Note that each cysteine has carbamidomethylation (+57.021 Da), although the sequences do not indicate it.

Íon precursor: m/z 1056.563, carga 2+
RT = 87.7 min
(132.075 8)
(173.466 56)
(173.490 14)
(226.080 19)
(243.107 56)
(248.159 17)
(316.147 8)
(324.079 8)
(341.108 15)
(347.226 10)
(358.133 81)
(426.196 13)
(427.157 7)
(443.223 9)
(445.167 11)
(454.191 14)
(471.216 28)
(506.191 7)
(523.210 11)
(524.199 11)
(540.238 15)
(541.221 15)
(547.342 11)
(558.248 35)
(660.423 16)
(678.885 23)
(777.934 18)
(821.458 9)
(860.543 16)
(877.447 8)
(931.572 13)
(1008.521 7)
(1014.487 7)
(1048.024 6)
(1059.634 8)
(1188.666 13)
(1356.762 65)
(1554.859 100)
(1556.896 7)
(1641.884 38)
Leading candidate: NQDLSPTPAEQASILSLVTK
Certainty: confident, 99%
Mods: none
Chemical formula: C91H154N24O33
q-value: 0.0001
Observed mass: 2111.111 Da
Peak identities: y2 = 248.159, y3 = 347.226, y5 = 547.342, y6 = 660.423, y8 = 860.543, y9 = 931.572, y10 = 1059.634, y11 = 1188.666, y13 = 1356.762, y13++ = 678.885, y15 = 1554.859, y15++ = 777.934, y16 = 1641.884, b2 = 243.107, b3 = 358.133, b4 = 471.216, b5 = 558.248, b2-NH3 = 226.080, b3-NH3 = 341.108, b4-NH3 = 454.191, b5-H2O = 540.238, b5-NH3 = 541.221, a4 = 443.223, internal-DLS = 316.147, internal-PAEQ = 426.196

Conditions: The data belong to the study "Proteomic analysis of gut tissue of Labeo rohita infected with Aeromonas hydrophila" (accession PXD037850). Sample origin: Labeo rohita. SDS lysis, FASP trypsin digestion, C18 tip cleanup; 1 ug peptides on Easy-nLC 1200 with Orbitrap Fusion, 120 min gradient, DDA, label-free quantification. The sample: material: intestine tissue; treatment: vehicle (PBS injection); time: 48 hours post infection. The peptides come from proteins digested with trypsin. Which instrument and fragmentation? Orbitrap Fusion and HCD.